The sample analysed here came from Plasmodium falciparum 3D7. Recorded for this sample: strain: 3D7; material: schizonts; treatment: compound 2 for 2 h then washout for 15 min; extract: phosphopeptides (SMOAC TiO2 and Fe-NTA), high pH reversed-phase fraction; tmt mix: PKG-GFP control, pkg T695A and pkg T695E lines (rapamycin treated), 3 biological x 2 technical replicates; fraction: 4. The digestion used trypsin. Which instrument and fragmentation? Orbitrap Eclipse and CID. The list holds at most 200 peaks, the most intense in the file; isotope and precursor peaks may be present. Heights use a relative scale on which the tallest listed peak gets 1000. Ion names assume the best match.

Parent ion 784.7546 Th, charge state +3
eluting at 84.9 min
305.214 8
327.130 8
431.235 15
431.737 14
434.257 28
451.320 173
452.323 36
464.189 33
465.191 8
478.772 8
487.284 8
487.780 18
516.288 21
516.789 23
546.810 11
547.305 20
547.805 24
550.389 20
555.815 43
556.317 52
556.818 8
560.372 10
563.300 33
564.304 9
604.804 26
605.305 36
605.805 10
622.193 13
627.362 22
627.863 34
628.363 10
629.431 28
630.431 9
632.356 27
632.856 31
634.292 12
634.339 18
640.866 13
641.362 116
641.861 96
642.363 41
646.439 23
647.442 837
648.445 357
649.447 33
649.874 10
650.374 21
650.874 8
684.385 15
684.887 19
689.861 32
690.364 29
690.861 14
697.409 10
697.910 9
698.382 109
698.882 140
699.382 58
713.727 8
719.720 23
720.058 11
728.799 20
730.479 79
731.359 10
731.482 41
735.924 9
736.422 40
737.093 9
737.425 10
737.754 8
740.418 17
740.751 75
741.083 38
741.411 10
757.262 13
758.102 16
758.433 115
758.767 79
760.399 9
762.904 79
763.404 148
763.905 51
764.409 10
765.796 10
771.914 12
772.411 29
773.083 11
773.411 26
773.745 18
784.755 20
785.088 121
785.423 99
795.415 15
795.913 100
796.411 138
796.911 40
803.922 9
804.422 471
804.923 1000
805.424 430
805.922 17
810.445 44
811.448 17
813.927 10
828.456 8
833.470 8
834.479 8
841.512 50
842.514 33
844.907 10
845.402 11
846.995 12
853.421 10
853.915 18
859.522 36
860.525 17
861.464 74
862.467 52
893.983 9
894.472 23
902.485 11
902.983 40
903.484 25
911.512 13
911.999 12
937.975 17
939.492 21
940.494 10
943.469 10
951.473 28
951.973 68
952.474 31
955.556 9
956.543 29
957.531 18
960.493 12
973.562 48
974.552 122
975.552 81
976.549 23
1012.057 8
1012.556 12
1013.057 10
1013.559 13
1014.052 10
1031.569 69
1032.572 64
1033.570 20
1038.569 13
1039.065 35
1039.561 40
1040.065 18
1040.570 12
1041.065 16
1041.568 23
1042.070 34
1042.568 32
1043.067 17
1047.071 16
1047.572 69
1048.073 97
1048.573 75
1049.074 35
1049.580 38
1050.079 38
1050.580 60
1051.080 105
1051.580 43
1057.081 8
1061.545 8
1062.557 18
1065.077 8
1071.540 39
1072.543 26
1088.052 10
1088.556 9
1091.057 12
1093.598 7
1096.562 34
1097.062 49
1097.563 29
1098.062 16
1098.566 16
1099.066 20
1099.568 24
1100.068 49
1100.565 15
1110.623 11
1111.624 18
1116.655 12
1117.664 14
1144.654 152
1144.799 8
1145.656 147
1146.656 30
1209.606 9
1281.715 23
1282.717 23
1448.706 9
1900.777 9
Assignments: y1 +K[TMTpro] 451.320 | y2 +V 550.389 | y3 +P 647.442 | y4 +T[Phospho] 828.456 | y6 +NE 1071.540 | y7²⁺ +H 604.804 | y9²⁺ +GL 689.861 | b1 +[TMTpro]-E 434.257 | b2 +E 563.300 | b3 +A 634.339 | b5 +NI 861.464 | b6 +L 974.552 | b7 +G 1031.569 | b8 +L 1144.654 | b9 +H 1281.715 | b9²⁺ 641.362 | b10²⁺ +N 698.382 | b11²⁺ +E 762.904 | b14²⁺ +T[Phospho]PV 951.473 | y3-H2O 629.431 | y4-H3PO4 730.479 | y4-H2O 810.445 | y5-H3PO4 859.522 | y5-H2O 939.492 | y6-H3PO4 973.562 | y6-H3PO4²⁺ 487.284 | y7-H3PO4 1110.623 | y7-H3PO4²⁺ 555.815 | y9-H3PO4²⁺ 640.866 | y10-H3PO4²⁺ 697.409 | b4-NH3 731.359 | b6-H2O 956.543 | b6-NH3 957.531 | b9-H2O²⁺ 632.356 | b12-H3PO4²⁺ 804.422 | b14-H3PO4²⁺ 902.485 | a5 833.470 | a8 1116.655 | p³⁺ 784.755 | cleaved tag 305.214 | y1 M+1 452.323 | y7-H3PO4²⁺ M+1 556.317 | y7-H3PO4²⁺ M+2 556.818 | b2 M+1 564.304 | y7²⁺ M+1 605.305 | y7²⁺ M+2 605.805 | y3-H2O M+1 630.431 | b9-H2O²⁺ M+1 632.856 | b9²⁺ M+1 641.861 | b9²⁺ M+2 642.363 | y3 M+1 648.445 | y3 M+2 649.447 | y9²⁺ M+1 690.364 | y9²⁺ M+2 690.861 | y10-H3PO4²⁺ M+1 697.910 | b10²⁺ M+1 698.882 | b10²⁺ M+2 699.382 | y4-H3PO4 M+1 731.482 | y4-H2O M+1 811.448 | a5 M+1 834.479 | y5-H3PO4 M+1 860.525 | b5 M+1 862.467 | y5-H2O M+1 940.494 | b6 M+1 975.552 | b6 M+2 976.549 | b7 M+1 1032.572 | b7 M+2 1033.570 | y6 M+1 1072.543 | a8 M+1 1117.664 | b8 M+1 1145.656 | b8 M+2 1146.656 | b9 M+1 1282.717
Best candidate: [TMTpro]-EEANILGLHNET[Phospho]PVK[TMTpro] (0.99)
Chemical formula: C88[13C]14H169N22[15N]4O34P
Intensity explained: 48%
Cleavages seen: 13 of 14
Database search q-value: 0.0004
Source protein: Protein phosphatase PPM11, putative (PF3D7_1208900, Q8I5V9)
Residues: 1352-1366
Neutral mass: 2351.242 Da
Stretches of unproven order: N4-I5